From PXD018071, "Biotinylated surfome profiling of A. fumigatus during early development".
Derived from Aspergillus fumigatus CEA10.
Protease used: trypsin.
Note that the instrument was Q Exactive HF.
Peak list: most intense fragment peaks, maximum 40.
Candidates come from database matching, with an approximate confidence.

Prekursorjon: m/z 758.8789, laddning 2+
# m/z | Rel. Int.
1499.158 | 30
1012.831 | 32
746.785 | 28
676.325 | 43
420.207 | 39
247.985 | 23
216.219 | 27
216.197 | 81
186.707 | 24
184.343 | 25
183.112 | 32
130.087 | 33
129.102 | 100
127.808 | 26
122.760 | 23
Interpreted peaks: y1-H2O = 129.102, y7 = 676.325, y4 = 420.207, y1-NH3 = 130.087
Putative peptide: KQVNQGWGAQTGDK, probability 60%; or something unlisted, probability 40%